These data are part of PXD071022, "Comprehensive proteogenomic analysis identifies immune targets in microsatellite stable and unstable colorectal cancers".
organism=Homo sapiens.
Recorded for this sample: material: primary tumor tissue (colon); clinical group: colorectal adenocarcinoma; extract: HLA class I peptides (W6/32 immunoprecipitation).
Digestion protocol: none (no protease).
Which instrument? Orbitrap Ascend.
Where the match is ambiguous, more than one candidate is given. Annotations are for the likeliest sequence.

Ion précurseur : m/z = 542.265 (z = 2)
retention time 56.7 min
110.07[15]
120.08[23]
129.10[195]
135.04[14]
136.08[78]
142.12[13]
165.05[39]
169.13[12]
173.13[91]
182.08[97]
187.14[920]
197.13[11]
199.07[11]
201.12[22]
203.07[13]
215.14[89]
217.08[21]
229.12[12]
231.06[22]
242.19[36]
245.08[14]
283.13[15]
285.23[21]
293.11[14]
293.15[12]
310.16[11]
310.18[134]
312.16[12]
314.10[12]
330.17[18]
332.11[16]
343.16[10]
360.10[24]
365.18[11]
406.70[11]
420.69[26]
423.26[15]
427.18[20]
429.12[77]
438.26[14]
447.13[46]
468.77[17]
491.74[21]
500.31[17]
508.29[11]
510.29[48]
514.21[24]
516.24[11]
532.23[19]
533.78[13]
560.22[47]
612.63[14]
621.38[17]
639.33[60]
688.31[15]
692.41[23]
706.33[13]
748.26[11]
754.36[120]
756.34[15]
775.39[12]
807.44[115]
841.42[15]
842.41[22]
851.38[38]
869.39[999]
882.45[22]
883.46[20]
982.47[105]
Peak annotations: y1 (182.08), y2 (310.18), y3 (423.26), y4 (510.29), y5 (639.33), y6 (754.36), y7 (869.39), y8 (982.47), y8(2+) (491.74), b2 (215.14), b3 (330.17), y2-NH3 (293.15), y7-H2O (851.38), b2-H2O (197.13), b3-H2O (312.16), b4-H2O (427.18), b7-H2O (756.34), a2 (187.14), internal SL-CO (173.13), internal ES-H2O (199.07), internal SL (201.12), internal DD-CO (203.07), internal ES (217.08), internal LD (229.12), internal DD (231.06), internal LK (242.19), internal DE (245.08), internal DES-H2O (314.10), internal DES (332.11), internal DDE (360.10), internal DDES (447.13), imm(Y) (136.08)
Sequence: TLDDESLKY [confident, 99%]
Mods: none
Formula: C47H74N10O19
Calculated mass: 1082.5132 Da
Matched intensity: 76%
Bond coverage: 8 of 8
Protein's organism: Homo sapiens
Observed mass: 1082.515 Da